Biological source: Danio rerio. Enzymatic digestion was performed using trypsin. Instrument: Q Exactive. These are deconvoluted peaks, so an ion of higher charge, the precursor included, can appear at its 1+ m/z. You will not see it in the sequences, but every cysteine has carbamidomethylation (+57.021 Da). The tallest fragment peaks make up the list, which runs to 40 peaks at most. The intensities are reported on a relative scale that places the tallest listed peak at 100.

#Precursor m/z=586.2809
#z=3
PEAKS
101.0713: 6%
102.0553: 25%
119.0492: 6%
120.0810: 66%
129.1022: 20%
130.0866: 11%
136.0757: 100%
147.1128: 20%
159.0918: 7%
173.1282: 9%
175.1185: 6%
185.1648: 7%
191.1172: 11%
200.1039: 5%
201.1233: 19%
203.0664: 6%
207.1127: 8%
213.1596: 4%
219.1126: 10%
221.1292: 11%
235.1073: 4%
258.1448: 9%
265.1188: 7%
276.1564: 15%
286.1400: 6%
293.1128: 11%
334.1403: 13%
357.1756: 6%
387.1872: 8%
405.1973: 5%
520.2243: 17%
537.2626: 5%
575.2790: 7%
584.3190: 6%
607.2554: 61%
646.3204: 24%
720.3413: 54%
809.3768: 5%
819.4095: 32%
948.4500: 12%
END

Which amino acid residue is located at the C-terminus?
The residue is lysine (K).

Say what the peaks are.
[(136.0757, "imm(Y)"), (120.0810, "imm(F)"), (607.2554, "y5"), (720.3413, "y6"), (819.4095, "y7"), (102.0553, "imm(E)"), (646.3204, "b7"), (147.1128, "y1"), (129.1022, "y1-18"), (201.1233, "int(LS)"), (520.2243, "y4"), (276.1564, "y2"), (334.1403, "b3"), (948.4500, "y8"), (191.1172, "a2"), (130.0866, "y1-17"), (293.1128, "int(YE)"), (219.1126, "b2"), (173.1282, "int(LS-28)"), (258.1448, "y2-18"), (387.1872, "y3-18"), (207.1127, "int(AY-28)"), (265.1188, "int(YE-28)"), (185.1648, "int(VL-28)"), (575.2790, "b6"), (357.1756, "int(ADLG)"), (286.1400, "int(DLG)"), (203.0664, "int(SD)"), (405.1973, "y3"), (809.3768, "b8"), (200.1039, "int(GAA)"), (235.1073, "int(AY)"), (213.1596, "int(VL)")]

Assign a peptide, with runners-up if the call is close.
- FADLGAAYEVLSDEEK	99%

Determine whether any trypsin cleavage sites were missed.
None.

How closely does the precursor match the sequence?
+0.3 ppm, based on a calculated m/z of 586.2807.

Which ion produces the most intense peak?
The peak at m/z 136.0757 is imm(Y): the immonium ion of tyrosine.